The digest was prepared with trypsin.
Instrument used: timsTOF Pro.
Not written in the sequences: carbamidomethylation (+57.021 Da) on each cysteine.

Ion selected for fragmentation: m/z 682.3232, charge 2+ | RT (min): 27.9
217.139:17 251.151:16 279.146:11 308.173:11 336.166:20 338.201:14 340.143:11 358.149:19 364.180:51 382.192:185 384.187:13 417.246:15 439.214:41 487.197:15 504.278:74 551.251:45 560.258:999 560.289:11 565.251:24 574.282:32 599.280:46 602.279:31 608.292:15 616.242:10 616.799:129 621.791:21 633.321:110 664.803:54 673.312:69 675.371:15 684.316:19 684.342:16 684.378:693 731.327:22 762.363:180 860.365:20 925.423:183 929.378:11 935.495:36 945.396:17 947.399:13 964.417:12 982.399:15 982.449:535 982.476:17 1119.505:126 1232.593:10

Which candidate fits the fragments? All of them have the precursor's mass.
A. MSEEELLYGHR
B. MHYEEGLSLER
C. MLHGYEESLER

Answer: C

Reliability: 0.99
What each peak is: 217.139 -> a2, 251.151 -> internal LH, 308.173 -> internal LHG, 358.149 -> internal HGY, 364.180 -> b3-H2O, 382.192 -> b3, 417.246 -> y3, 439.214 -> b4, 487.197 -> internal HGYE, 504.278 -> y4, 551.251 -> y9-H2O(2+), 560.258 -> y9(2+), 574.282 -> a5, 602.279 -> b5, 608.292 -> y10-NH3(2+), 616.799 -> y10(2+), 633.321 -> y5, 673.312 -> p-H2O(2+), 731.327 -> b6, 762.363 -> y6, 860.365 -> b7, 925.423 -> y7, 929.378 -> b8-H2O, 947.399 -> b8, 982.449 -> y8, 1119.505 -> y9, 1232.593 -> y10